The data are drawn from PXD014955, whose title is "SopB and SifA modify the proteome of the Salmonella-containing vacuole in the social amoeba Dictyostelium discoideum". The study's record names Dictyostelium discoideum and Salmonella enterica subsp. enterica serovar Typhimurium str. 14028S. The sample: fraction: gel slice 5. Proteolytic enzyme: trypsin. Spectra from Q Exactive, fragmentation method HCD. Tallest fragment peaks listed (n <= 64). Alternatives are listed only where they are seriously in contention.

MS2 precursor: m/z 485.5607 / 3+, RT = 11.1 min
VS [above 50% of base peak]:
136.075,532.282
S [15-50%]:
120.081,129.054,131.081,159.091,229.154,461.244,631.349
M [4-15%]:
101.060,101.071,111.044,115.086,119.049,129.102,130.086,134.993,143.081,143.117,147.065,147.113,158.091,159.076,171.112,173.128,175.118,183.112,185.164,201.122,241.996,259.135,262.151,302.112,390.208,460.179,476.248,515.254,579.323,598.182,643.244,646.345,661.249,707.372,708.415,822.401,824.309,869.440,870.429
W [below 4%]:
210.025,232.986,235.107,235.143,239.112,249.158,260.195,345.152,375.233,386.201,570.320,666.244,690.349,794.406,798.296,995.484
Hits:
  SAWDSNYVAANTR | 99%
Modified residues: none
Monoisotopic mass: 1453.6586 Da
Precursor error: +1.1 ppm
Intensity explained: 55%
Cleavages seen: 9 of 12
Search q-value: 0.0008
Protein: Coronin-A (corA, P27133)
Taxon: Dictyostelium discoideum
Order taken from the database: S1-A2, S5-N6, N11-T12
Fragment assignments: {"115.086": "internal AA-28", "131.081": "a2", "136.075": "Imm-Y", "143.081": "internal AA", "143.117": "internal VA-28", "158.091": "y1-17", "159.076": "b2", "159.091": "Imm-W", "171.112": "internal VA", "175.118": "y1", "259.135": "y2-17", "302.112": "internal WD", "345.152": "b3", "390.208": "y3", "460.179": "b4", "461.244": "y4", "515.254": "y5-17", "532.282": "y5", "631.349": "y6", "643.244": "b6-18", "661.249": "b6", "794.406": "y7", "824.309": "b7", "995.484": "y9"}